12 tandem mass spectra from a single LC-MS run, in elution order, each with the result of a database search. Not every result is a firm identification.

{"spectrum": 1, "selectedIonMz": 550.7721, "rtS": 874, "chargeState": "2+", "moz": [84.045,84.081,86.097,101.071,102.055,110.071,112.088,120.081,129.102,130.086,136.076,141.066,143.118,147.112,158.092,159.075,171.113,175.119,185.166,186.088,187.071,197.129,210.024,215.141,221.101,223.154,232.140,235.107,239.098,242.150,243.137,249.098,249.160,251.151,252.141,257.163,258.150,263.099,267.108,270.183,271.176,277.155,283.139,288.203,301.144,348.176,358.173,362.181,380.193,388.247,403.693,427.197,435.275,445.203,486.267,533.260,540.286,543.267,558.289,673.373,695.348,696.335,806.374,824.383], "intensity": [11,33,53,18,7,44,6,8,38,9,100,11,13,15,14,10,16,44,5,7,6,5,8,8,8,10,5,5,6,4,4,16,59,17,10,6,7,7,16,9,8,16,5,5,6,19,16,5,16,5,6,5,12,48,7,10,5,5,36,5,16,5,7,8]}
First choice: YLEHLSGD(-h2o)GK (85%)
Assignments: imm. E-18 at 84.045 | imm. K-17 at 84.081 | imm. L/I at 86.097 | imm. E at 102.055 | imm. H at 110.071 | y1-18 at 129.102 | y1-17 at 130.086 | imm. Y at 136.076 | y1 at 147.112 | internal HL-28 at 223.154 | internal EH-18 at 249.098 | a2 at 249.160 | internal HL at 251.151 | internal EH at 267.108 | b2 at 277.155 | y3-18 at 283.139 | y7^2+ at 348.176 | y4 at 358.173 | internal LEH-18 at 362.181 | internal LEH at 380.193 | y8-18^2+ at 403.693 | y5-18 at 427.197 | y5 at 445.203 | y6-18 at 540.286 | y6 at 558.289 | y7 at 695.348 | y8-18 at 806.374 | y8 at 824.383

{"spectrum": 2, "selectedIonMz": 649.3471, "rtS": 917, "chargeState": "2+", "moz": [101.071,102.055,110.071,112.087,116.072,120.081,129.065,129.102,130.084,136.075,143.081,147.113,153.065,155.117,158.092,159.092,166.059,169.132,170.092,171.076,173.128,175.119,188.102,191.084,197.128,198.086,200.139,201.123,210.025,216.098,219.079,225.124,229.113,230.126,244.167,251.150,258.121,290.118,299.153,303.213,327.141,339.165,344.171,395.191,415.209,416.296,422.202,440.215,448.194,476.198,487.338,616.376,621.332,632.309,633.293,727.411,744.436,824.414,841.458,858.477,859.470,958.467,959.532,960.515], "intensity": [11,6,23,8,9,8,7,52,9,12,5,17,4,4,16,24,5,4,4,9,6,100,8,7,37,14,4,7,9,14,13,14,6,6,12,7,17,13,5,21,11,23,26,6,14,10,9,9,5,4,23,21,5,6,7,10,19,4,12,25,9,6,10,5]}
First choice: (pyro)-EINTNQEALKR (75%)
Assignments: imm. Q at 101.071 | imm. E at 102.055 | imm. R-17 at 112.087 | y1-17 at 158.092 | y1 at 175.119 | internal NT-28 at 188.102 | a2 at 197.128 | internal NT-18 at 198.086 | internal NT at 216.098 | b2 at 225.124 | y2 at 303.213 | b3 at 339.165 | y3 at 416.296 | b4-18 at 422.202 | b4 at 440.215 | y4 at 487.338 | y5 at 616.376 | y6-17 at 727.411 | y6 at 744.436 | y7-17 at 841.458 | y7 at 858.477 | y8 at 959.532

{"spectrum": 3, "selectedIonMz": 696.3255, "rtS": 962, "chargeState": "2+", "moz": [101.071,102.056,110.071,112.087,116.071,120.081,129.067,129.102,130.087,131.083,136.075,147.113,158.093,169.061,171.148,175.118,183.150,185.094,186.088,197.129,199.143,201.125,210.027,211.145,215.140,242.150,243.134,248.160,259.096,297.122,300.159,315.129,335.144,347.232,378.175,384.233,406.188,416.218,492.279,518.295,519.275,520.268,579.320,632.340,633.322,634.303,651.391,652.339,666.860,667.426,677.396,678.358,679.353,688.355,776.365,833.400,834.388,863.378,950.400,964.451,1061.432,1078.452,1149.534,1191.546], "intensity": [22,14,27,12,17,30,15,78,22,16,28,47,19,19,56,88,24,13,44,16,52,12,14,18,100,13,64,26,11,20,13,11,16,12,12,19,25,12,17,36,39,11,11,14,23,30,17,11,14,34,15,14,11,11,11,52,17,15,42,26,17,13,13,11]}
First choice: LEGQMGE(me)DGNSIK (90%)
Assignments: imm. Q at 101.071 | imm. E at 102.056 | y1-18 at 129.102 | y1-17 at 130.087 | y1 at 147.113 | a2 at 215.140 | b2 at 243.134 | internal EGQ-18 at 297.122 | b3 at 300.159 | internal EGQ at 315.129 | y3 at 347.232 | y5 at 518.295 | y6 at 633.322 | y7 at 776.365 | y8 at 833.400 | y9 at 964.451 | y11 at 1149.534

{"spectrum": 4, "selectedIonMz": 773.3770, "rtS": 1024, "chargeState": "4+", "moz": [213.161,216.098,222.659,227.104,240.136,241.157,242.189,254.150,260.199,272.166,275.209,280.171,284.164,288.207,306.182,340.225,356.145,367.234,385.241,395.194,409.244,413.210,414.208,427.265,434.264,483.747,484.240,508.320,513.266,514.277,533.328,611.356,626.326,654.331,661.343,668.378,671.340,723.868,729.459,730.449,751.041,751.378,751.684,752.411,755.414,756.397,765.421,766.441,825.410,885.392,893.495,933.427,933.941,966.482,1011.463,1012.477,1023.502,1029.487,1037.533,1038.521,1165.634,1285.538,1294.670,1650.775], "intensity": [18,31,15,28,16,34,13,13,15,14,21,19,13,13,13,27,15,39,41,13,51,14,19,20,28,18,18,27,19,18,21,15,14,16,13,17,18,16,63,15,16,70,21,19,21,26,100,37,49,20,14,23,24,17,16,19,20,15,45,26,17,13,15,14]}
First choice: AKEVENEQTPVSEPEEEKGSQPGPPVE(me)R (35%)
Assignments: internal PVS at 284.164 | y5^2+ at 306.182 | internal EPE at 356.145 | y5 at 611.356 | y6 at 668.378 | b6 at 671.340 | y7 at 765.421 | y15^2+ at 825.410 | y8 at 893.495 | b9-18 at 1011.463 | b9-17 at 1012.477 | b9 at 1029.487 | y10 at 1037.533 | y11 at 1165.634 | y12 at 1294.670 | b15-17 at 1650.775

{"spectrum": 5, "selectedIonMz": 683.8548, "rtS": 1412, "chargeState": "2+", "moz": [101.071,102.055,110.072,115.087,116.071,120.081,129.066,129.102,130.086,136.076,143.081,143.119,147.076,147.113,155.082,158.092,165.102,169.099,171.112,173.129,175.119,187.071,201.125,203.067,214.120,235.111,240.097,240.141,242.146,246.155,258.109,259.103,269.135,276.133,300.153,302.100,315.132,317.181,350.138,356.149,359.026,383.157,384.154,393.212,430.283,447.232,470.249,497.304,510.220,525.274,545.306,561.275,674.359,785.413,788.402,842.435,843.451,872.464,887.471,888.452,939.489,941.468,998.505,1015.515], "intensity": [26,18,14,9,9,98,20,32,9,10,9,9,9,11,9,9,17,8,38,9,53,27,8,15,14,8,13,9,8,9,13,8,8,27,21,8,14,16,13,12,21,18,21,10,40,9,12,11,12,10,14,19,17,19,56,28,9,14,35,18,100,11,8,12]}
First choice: LGEQPGPE(me)DALAR (90%)
Assignments: imm. Q at 101.071 | imm. E at 102.055 | a2 at 143.119 | y1-17 at 158.092 | b2 at 171.112 | y1 at 175.119 | y2 at 246.155 | b3 at 300.153 | internal GEQ at 315.132 | y7^2+ at 393.212 | y4 at 430.283 | y9^2+ at 470.249 | internal PGPE(me)D at 510.220 | b5 at 525.274 | y5 at 545.306 | y7 at 785.413 | y8 at 842.435 | y9 at 939.489

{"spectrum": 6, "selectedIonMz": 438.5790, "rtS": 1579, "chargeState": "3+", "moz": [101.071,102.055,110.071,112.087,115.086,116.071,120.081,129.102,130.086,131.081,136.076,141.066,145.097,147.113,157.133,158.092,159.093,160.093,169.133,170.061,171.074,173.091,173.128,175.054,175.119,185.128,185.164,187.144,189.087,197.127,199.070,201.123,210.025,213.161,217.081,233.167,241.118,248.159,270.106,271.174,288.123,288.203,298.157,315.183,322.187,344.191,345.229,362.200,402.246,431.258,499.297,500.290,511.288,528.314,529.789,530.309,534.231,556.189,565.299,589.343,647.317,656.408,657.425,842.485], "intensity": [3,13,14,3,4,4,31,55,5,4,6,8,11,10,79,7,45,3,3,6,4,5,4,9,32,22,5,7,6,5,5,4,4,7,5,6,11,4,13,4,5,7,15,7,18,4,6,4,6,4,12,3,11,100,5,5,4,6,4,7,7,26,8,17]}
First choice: ALASEWKPE(me)IR (90%)
Assignments: imm. E at 102.055 | imm. R-17 at 112.087 | a2 at 157.133 | y1-17 at 158.092 | imm. W at 159.093 | y1 at 175.119 | b2 at 185.128 | internal SE-28 at 189.087 | internal SE-18 at 199.070 | internal SE at 217.081 | internal PE(me) at 241.118 | y2-17 at 271.174 | y2 at 288.203 | internal WK at 315.183 | y3 at 431.258 | y4-17 at 511.288 | y4 at 528.314 | y8^2+ at 529.789 | y9^2+ at 565.299 | y5 at 656.408 | y6 at 842.485

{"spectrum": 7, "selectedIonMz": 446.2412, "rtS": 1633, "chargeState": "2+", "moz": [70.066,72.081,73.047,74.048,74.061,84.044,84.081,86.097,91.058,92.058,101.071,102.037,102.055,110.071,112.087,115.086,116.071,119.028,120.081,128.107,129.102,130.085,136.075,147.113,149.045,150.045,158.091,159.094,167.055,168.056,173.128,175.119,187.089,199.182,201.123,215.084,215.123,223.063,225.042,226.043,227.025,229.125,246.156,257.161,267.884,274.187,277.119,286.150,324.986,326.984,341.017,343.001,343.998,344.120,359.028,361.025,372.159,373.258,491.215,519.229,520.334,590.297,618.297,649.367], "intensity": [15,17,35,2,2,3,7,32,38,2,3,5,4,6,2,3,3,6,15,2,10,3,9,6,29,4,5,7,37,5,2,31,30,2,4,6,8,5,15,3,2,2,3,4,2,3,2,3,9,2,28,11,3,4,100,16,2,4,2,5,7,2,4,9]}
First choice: none found

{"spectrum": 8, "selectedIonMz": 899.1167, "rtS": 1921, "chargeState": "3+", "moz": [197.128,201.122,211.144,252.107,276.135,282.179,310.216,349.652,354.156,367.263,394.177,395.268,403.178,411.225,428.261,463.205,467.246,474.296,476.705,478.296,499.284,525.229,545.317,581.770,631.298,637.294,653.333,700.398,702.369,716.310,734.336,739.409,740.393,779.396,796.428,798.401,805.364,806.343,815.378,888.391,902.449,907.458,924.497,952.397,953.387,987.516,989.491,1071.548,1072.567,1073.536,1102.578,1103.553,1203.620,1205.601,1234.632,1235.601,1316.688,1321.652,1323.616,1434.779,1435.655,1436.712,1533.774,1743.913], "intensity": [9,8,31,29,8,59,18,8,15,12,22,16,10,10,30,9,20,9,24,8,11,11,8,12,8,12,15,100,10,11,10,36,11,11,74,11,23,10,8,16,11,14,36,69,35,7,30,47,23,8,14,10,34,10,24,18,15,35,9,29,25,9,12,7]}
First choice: HNPGGPSSAM(ox)PLVLSYFQGPE(me)AGPVR (85%)
Assignments: internal PV at 197.128 | internal LS at 201.122 | internal PL at 211.144 | b2 at 252.107 | internal FQ at 276.135 | b9-18^2+ at 394.177 | b9^2+ at 403.178 | y4 at 428.261 | b5 at 463.205 | b10^2+ at 476.705 | b11^2+ at 525.229 | b12^2+ at 581.770 | b13^2+ at 631.298 | b8-18 at 716.310 | b8 at 734.336 | y7 at 739.409 | y8-17 at 779.396 | y8 at 796.428 | b9 at 805.364 | b10-64 at 888.391 | y9-17 at 907.458 | y9 at 924.497 | b10 at 952.397 | y10 at 1071.548 | y11 at 1234.632 | y12 at 1321.652 | y16 at 1743.913

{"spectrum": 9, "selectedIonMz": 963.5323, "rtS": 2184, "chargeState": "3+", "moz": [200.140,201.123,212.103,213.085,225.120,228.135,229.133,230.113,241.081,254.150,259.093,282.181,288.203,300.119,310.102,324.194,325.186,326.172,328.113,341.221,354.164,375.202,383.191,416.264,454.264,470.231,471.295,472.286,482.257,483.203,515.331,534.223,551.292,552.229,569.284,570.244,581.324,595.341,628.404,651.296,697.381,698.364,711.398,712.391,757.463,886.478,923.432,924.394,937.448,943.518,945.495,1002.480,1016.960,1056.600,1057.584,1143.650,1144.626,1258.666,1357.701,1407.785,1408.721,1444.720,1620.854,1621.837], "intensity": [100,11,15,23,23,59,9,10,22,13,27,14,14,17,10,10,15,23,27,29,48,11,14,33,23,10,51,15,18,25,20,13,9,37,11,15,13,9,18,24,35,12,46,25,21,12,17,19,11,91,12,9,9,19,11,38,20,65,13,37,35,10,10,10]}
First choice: NLISPDLGVVFLNVPENLKDPE(me)PNIK (20%) or NLISPDLGVVFLNVPE(me)NLKDPEPNIK (15%)
Assignments, taking the likeliest candidate: a2 at 200.140 | b2 at 228.135 | internal SPD at 300.119 | b3-17 at 324.194 | internal PNI at 325.186 | internal PDL at 326.172 | b3 at 341.221 | internal FLN at 375.202 | internal PDLG at 383.191 | y4-17 at 454.264 | y4 at 471.295 | y6 at 711.398 | y14 at 1620.854

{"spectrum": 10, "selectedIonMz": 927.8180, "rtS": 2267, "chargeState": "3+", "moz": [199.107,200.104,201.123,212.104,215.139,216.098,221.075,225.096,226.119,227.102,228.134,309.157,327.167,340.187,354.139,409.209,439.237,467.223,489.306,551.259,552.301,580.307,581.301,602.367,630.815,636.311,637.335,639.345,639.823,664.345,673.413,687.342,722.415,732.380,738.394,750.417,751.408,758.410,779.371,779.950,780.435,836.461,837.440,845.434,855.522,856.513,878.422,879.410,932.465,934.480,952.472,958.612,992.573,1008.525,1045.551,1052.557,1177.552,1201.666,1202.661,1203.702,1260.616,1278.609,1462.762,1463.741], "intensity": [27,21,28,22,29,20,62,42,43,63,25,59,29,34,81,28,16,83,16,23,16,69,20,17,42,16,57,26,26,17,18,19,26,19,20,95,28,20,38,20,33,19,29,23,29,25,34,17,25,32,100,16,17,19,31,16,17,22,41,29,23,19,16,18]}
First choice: LEGHTVLYIPAEAVQ(deam)MDPEVVVKDK (20%) or QAPFRSPTTPSVFSPSGNRTPIPPSR (5%)
Assignments, taking the likeliest candidate: a2 at 215.139 | y4 at 489.306 | y10^2+ at 580.307 | y11-17^2+ at 636.311 | b6 at 637.335 | a7 at 722.415 | b14-18^2+ at 738.394 | b7 at 750.417

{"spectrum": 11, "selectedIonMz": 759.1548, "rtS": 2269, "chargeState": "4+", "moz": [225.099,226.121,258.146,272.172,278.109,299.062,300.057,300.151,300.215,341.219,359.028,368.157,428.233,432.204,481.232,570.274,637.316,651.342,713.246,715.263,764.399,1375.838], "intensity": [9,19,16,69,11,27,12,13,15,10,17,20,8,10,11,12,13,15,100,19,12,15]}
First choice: SHE(me)ILGISDPQTLAQVLTAGVQSSLSDPR (40%)
Assignments: b2 at 225.099 | internal GIS at 258.146 | y2 at 272.172 | internal QVL at 341.219 | b3 at 368.157 | b4 at 481.232 | b6 at 651.342

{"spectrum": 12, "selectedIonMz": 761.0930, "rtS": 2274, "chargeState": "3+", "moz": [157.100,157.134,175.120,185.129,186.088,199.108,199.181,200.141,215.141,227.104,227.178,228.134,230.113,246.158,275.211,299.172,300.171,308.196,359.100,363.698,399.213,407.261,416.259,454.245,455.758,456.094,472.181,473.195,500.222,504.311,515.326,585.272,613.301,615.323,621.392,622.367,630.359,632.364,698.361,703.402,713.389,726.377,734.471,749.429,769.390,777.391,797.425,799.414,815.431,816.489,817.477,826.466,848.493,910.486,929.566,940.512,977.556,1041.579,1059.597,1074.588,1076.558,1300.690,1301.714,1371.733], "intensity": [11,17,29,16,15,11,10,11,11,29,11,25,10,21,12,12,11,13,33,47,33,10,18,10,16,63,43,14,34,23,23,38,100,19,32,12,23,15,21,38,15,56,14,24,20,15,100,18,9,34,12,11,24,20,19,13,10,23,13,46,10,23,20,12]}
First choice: M(ox)AD(-h2o)AIILAIAGGQELLAQTQKK (85%)
Assignments: internal AGG at 186.088 | y2 at 275.211 | internal IAGG at 299.172 | b5 at 500.222 | y4 at 504.311 | b6 at 613.301 | y5 at 632.364 | y6 at 703.402 | b7 at 726.377 | b8 at 797.425 | y7 at 816.489 | y16-17^2+ at 826.466 | b9 at 910.486 | y8 at 929.566 | y9-17 at 1041.579 | y12 at 1300.690 | y13 at 1371.733

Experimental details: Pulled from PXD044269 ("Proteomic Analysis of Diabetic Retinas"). Species of origin: Mus musculus. Conditions of this sample: strain: C57BL/6J; material: retina; extract: global proteome (no glycan enrichment). Peptides were produced with trypsin as the protease. How were the spectra acquired? On LTQ Orbitrap Velos, using HCD.